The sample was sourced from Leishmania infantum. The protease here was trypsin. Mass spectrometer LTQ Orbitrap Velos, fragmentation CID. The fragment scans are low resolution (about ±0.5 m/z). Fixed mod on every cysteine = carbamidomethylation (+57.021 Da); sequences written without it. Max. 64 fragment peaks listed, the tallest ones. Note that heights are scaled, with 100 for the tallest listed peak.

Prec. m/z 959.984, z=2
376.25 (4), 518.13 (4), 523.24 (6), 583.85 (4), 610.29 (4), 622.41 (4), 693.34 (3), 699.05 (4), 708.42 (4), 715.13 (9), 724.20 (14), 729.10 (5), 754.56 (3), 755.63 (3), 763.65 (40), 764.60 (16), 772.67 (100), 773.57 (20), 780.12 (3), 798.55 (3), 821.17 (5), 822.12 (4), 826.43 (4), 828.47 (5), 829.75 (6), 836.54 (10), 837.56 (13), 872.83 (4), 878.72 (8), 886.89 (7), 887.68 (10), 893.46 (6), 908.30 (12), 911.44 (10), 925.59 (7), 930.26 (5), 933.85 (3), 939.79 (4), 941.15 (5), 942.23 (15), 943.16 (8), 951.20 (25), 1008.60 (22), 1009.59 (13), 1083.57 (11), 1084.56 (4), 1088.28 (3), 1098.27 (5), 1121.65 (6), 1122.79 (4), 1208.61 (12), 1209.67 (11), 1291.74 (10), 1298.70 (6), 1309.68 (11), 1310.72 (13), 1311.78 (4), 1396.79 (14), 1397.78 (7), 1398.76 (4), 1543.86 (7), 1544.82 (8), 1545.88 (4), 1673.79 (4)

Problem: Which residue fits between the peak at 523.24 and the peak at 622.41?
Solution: The gap equals 99.17 and corresponds to valine (V), which has a residue mass of 99.07.

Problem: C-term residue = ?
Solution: Lysine, i.e. K.

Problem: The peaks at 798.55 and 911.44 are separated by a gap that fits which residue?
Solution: Taking the difference yields 112.89, in agreement with leucine or isoleucine (L/I), residue mass 113.08.

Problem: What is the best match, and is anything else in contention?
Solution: YPDPHTSIGDTIVYNVK
Probability: 0.99

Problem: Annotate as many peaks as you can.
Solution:
  523.24 y4
  622.41 y5
  836.54 y7
  1008.60 y9
  1121.65 y10
  1208.61 y11
  1309.68 y12
  724.20 y13(2+)
  1543.86 y14
  772.67 y14(2+)
  878.72 y16(2+)
  376.25 b3
  610.29 b5
  798.55 b7
  911.44 b8
  1083.57 b10
  1396.79 b13
  1673.79 b15
  837.56 b15(2+)
  1291.74 y12-18
  715.13 y13-18(2+)
  763.65 y14-18(2+)
  693.34 b6-18
  893.46 b8-18
  951.20 prec-18(2+)
  1009.59 y9 iso1
  1084.56 b10 iso1
  1122.79 y10 iso1
  1397.78 b13 iso1
  1544.82 y14 iso1

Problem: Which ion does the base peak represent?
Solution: It is y14(2+) at m/z 772.67: the last 14 residues (PHTSIGDTIVYNVK), charge 2+.

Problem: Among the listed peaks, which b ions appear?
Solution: b3, b5, b7, b8, b10, b13 and b15.

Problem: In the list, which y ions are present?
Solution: y4, y5, y7, y9, y10, y11, y12, y13, y14 and y16.

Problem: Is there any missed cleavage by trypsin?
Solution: It has none.